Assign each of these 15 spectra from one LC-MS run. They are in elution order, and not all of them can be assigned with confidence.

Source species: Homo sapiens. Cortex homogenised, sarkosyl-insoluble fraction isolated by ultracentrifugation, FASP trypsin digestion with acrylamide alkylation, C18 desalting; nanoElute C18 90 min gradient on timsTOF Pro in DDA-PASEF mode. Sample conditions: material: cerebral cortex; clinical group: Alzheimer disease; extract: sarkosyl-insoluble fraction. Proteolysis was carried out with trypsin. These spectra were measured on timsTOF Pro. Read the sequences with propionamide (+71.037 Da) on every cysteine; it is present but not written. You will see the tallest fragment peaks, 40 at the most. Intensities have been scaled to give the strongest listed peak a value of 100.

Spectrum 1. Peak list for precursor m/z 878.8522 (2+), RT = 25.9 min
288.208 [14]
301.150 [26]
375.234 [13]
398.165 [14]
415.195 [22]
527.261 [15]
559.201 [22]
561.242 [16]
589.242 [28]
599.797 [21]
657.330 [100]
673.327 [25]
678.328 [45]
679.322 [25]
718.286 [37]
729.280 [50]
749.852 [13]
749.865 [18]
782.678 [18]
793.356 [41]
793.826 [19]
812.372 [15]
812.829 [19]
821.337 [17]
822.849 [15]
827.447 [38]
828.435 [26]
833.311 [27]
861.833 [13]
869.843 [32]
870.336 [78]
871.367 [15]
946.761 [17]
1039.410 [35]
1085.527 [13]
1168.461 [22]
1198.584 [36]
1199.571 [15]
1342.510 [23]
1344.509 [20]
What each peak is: 288.21: y2 +IR, 375.23: y3 +S, 678.33: y5 +EC, 793.36: y6 +D, 1039.41: y8 +DM, 1168.46: y9 +E, 1342.51: y10 +C, 821.34: y13++ +GKN, 301.15: b3 +DGK, 415.20: b4 +N, 589.24: b5 +C, 718.29: b6 +E, 833.31: b7 +D, 812.83: y13-NH3++, 398.17: b4-NH3, 561.24: a5, 869.84: p-H2O++, 870.34: p-NH3++
First choice: DGKNCEDMDECSIR
Probability: 99%
Error: +2.1 ppm; Bonds covered: 10 of 13

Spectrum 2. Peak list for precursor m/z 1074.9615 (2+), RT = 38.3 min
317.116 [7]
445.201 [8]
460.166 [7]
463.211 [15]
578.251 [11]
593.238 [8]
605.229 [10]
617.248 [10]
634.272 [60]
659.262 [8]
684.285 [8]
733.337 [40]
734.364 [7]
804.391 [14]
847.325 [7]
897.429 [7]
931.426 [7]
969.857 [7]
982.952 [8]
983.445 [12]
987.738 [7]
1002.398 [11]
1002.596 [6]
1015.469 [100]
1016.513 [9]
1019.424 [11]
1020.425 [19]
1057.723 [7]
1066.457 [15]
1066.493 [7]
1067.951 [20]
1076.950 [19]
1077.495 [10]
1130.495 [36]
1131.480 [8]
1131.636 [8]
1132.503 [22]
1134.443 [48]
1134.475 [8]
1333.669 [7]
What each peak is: 463.21: y3 +CNR, 634.27: y5 +GN, 733.34: y6 +V, 1015.47: y9 +PNA, 1130.50: y10 +D, 1019.42: b8, 1134.44: b9 +D, 617.25: y5-NH3, 659.26: b5-H2O, 1002.40: b8-NH3, 1066.46: p-NH3++
First choice: LCQCSDNIDPNAVGNCNR
Probability: 90%
Error: -2.9 ppm; Bonds covered: 5 of 17

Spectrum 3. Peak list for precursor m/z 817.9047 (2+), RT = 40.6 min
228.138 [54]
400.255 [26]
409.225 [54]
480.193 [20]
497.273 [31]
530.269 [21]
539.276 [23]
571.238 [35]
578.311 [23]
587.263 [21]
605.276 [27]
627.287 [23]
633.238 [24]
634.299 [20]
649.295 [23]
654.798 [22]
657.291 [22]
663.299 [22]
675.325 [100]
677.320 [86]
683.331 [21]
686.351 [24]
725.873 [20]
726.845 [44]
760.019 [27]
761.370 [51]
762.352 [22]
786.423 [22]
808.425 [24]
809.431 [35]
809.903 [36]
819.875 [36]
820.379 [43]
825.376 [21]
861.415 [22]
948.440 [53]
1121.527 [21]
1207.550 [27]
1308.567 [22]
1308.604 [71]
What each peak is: 409.23: y3 +FSR, 675.33: y5 +HE, 948.44: y7 +CV, 1207.55: y10 +STA, 1308.60: y11 +T, 654.80: y11++, 761.37: y13++ +NV, 228.14: b2 +IN, 861.42: b8, 497.27: b5-H2O, 605.28: b11-NH3++
First choice: INVTSTACVHEFSR
Probability: 99%
Error: +4.0 ppm; Bonds covered: 8 of 13

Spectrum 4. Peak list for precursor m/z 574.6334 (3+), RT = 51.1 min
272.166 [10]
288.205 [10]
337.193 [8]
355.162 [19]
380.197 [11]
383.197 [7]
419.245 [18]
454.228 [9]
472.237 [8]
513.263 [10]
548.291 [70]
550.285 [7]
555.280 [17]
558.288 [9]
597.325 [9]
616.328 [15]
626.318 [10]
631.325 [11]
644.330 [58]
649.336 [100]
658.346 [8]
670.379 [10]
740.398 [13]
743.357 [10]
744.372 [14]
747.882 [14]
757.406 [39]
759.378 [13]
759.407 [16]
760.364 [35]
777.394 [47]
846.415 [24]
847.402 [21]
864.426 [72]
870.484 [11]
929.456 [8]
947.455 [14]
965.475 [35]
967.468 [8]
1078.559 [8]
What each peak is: 288.21: y2 +LR, 419.25: y3 +M, 548.29: y4 +E, 649.34: y5 +T, 777.39: y6 +Q, 864.43: y7 +S, 965.48: y8 +T, 1078.56: y9 +L, 472.24: b4, 644.33: b6 +TA, 757.41: b7 +L, 631.33: y5-H2O, 759.38: y6-H2O, 760.36: y6-NH3, 380.20: y6-H2O++, 846.42: y7-H2O, 847.40: y7-NH3, 947.46: y8-H2O, 355.16: b3-H2O, 454.23: b4-H2O, 555.28: b5-H2O, 626.32: b6-H2O, 616.33: a6
First choice: DKEVTALTSQTEMLR
Probability: 99%
Error: +6.9 ppm; Bonds covered: 9 of 14

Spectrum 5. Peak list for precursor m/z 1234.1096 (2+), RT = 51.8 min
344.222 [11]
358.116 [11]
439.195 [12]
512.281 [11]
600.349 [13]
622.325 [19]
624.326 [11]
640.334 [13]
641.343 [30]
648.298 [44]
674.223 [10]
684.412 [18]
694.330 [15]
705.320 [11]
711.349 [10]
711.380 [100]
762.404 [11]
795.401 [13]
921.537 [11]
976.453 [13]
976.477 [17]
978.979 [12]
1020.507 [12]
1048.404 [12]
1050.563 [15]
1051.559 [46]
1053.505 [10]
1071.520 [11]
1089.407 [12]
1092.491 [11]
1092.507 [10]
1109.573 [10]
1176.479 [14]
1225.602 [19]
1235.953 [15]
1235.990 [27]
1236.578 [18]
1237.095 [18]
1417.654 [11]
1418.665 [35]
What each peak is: 648.30: y5, 976.48: y9, 1417.65: y13, 512.28: b6, 640.33: b7 +Q, 711.38: b8 +A, 1050.56: b11 +PLE, 622.33: b7-H2O, 1225.60: p-NH3++
First choice: LAAAQGQAPLEPTQDGSAIETCPK
Probability: 90%
Error: -0.6 ppm; Bonds covered: 6 of 23

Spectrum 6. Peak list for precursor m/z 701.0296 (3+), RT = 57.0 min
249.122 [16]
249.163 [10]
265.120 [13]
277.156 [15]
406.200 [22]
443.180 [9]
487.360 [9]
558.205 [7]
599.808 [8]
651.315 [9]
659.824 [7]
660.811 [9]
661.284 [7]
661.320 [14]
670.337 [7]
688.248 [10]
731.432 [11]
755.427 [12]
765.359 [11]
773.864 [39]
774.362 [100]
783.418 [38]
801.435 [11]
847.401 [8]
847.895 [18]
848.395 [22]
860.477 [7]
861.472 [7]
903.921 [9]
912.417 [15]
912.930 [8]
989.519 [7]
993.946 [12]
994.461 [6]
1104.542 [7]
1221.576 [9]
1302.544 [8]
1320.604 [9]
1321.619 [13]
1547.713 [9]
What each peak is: 801.44: y7, 1221.58: y10 +QEY, 659.82: y11++ +P, 670.34: b6, 783.42: b7 +L, 277.16: y2-NH3, 651.32: y11-NH3++, 755.43: a7
First choice: AVDRPMLPQEYAVEAHFK
Probability: 60%

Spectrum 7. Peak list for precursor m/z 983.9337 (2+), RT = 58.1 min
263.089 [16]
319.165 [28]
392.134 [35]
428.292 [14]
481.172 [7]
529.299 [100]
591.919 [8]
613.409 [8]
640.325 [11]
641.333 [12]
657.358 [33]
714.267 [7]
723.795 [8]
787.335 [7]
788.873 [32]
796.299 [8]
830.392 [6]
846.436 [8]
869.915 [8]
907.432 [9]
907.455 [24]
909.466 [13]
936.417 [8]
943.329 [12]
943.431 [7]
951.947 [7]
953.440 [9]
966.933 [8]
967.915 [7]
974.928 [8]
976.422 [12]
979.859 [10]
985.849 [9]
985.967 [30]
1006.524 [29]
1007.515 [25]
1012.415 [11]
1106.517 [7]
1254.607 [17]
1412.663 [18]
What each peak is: 319.17: y3 +GDK, 529.30: y5 +PL, 657.36: y6 +Q, 907.46: y8 +SY, 1006.52: y9 +V, 1254.61: y11 +TM[Oxidation], 263.09: b2 +MM, 392.13: b3 +E, 796.30: b7-H2O, 974.93: p-H2O++
First choice: MMEYGTTM[Oxidation]VSYQPLGDK
Probability: 99%
Error: +0.3 ppm; Bonds covered: 8 of 16

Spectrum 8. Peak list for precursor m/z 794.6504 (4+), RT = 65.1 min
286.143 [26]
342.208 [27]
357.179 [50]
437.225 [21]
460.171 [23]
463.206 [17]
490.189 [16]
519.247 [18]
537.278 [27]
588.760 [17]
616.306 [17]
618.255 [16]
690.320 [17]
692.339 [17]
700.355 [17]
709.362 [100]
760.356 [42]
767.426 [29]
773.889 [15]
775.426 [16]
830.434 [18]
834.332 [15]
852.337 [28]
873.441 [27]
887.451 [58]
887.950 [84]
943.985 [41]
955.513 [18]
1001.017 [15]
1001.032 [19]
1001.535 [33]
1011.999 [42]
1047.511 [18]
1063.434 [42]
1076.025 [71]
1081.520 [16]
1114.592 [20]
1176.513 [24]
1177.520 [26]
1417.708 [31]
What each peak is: 955.51: y8, 1417.71: y13, 709.36: y13++, 887.45: y16++ +DIQ, 943.99: y17++ +L, 775.43: y21+++, 460.17: b5, 852.34: b8 +YQT, 1063.43: b10 +PN, 1176.51: b11 +I, 700.36: y13-H2O++, 834.33: b8-H2O, 357.18: internal DIQ, 463.21: internal PGGNH, 887.95: y16++ isotope, 1177.52: b11 isotope
First choice: DTGEGYQTPNIILDIQPGGNHVIEDSHKK
Probability: 90%
Error: +4.5 ppm; Bonds covered: 8 of 28

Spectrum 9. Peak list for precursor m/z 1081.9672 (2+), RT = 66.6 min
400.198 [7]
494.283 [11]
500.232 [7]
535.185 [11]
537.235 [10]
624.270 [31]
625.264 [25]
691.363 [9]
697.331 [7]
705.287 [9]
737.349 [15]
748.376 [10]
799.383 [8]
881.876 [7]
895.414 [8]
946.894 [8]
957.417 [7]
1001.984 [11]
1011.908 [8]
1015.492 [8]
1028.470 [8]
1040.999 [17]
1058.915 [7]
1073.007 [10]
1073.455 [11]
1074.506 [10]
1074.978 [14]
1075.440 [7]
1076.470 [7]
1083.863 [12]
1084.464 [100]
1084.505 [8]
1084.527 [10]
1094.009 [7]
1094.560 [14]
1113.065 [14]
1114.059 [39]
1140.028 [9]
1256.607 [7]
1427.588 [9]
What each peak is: 537.24: y4, 624.27: y5 +S, 737.35: y6 +I, 1256.61: y10, 535.19: b4, 705.29: b11-NH3++, 1073.46: p-NH3++
First choice: [Gln->pyro-Glu]-QYMEEENYDKIISECSK
Probability: 90%
Error: +0.7 ppm; Bonds covered: 5 of 16

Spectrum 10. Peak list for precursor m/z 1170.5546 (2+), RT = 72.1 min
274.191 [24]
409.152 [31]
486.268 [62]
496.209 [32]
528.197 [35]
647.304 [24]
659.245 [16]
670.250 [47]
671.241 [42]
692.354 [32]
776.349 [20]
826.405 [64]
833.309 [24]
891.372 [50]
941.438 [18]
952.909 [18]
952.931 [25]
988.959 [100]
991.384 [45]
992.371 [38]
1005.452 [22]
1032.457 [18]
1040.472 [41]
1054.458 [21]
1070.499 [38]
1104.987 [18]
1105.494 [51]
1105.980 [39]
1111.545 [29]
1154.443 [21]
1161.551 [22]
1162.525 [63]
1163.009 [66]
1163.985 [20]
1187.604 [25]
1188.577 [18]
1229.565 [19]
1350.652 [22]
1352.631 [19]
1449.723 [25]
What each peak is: 274.19: y2 +VR, 486.27: y4 +PD, 826.41: y8, 941.44: y9 +D, 1111.55: y11 +GL, 1449.72: y14 +PQL, 988.96: y19++, 1070.50: y20++ +Y, 647.30: b6, 776.35: b7 +E, 891.37: b8 +D, 1229.57: b11 +PQL, 1161.55: p-H2O++, 528.20: internal PDAED
First choice: SLYPDAEDPQLGLDGPGEPDVR
Probability: 90%
Error: +1.2 ppm; Bonds covered: 10 of 21

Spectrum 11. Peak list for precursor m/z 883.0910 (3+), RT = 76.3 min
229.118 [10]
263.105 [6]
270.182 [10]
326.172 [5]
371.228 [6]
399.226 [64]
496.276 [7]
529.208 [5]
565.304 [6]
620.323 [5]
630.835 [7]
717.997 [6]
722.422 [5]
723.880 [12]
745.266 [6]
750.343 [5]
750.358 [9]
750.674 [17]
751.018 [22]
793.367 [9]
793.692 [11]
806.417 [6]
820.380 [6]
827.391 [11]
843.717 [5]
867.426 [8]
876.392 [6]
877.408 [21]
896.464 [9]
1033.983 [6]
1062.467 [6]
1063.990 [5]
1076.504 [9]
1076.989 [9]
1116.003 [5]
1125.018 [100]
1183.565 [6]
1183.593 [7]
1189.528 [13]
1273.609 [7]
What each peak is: 722.42: y6, 896.46: y7 +C, 630.84: y10++ +QHV, 723.88: y12++ +SV, 1076.50: y18++, 1125.02: y19++ +P, 1189.53: y20++ +E, 793.37: y20+++, 270.18: b3 +LGV, 399.23: b4 +E, 496.28: b5 +P, 876.39: b16++, 1116.00: y19-H2O++, 565.30: b6-H2O, 371.23: a4, 877.41: p-NH3+++, 229.12: internal VE, 326.17: internal VEP
First choice: LGVEPSDDDCVSVQHVCTIVSFR
Probability: 90%
Error: +3.5 ppm; Bonds covered: 7 of 22

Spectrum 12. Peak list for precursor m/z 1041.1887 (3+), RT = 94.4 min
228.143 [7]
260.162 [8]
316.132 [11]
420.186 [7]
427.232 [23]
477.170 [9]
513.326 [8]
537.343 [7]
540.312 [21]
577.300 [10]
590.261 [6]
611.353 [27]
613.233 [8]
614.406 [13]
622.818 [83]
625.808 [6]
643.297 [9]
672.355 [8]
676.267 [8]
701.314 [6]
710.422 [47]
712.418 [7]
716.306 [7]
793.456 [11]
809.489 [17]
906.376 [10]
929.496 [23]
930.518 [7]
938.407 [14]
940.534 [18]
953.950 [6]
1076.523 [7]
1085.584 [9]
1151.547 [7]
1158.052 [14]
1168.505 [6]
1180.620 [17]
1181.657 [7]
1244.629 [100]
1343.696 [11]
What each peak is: 614.41: y5, 929.50: y8 +ADE, 1076.52: y9 +M[Oxidation], 1244.63: y11 +PA, 622.82: y11++, 1343.70: y12 +V, 672.36: y12++, 427.23: b4, 540.31: b5 +I, 611.35: b6 +A, 710.42: b7 +V, 809.49: b8 +V, 940.53: b9 +M, 316.13: internal PAM[Oxidation]
First choice: NIAQIAVVMGSCTAGGAYVPAM[Oxidation]ADENIIVR
Probability: 90%
Error: +1.2 ppm; Bonds covered: 11 of 29

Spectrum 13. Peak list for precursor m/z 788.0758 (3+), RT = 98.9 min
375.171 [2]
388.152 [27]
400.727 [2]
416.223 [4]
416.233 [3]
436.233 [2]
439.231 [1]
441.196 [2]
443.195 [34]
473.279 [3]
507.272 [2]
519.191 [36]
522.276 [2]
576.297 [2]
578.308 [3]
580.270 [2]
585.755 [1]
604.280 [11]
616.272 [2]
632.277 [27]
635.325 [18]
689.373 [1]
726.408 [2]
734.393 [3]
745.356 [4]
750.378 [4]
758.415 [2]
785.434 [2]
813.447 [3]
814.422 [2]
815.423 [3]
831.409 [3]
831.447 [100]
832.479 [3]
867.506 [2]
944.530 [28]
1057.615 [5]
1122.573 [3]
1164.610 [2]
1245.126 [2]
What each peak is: 580.27: y6, 750.38: y8 +GL, 375.17: b3 +CSL
First choice: CSLLVLENELNAELGLSGASMK
Probability: 60%

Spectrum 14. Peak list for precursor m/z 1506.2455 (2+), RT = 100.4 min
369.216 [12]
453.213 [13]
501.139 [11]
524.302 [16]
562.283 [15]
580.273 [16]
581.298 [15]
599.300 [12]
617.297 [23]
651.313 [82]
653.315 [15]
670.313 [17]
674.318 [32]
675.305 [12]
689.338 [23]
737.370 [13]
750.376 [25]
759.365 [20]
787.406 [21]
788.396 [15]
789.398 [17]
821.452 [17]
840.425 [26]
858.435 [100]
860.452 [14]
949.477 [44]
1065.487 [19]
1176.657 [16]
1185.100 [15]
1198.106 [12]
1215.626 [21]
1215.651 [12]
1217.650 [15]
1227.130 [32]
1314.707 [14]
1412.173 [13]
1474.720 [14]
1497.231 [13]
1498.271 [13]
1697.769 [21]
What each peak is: 580.27: y6, 651.31: y7 +A, 750.38: y8 +V, 949.48: y10 +QA, 1697.77: y17, 1198.11: y24++, 617.30: b6, 674.32: b7 +G, 787.41: b8 +L, 858.44: b9 +A, 1215.65: b12 +PFI, 1314.71: b13 +V, 840.43: b9-H2O, 1497.23: p-H2O++
First choice: VSMELGGLAPFIVFDSANVDQAVAGAM[Oxidation]ASK
Probability: 90%
Error: -0.5 ppm; Bonds covered: 10 of 29

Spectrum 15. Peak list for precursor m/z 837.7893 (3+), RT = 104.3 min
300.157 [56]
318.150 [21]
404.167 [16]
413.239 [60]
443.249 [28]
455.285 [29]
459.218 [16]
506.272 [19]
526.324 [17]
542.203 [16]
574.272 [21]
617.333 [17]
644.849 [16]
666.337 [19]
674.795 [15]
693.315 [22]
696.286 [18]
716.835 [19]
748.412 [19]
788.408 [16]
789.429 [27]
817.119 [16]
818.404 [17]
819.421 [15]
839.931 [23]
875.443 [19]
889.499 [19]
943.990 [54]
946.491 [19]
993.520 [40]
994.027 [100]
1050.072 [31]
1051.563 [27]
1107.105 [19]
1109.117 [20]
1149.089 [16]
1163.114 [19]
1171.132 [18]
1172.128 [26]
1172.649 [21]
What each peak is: 875.44: y8, 993.52: y17++, 1171.13: y20++ +ELL, 300.16: b3 +LGE, 413.24: b4 +L, 526.32: b5 +L
First choice: LGELLHQGRYREALAAACEALR
Probability: 60%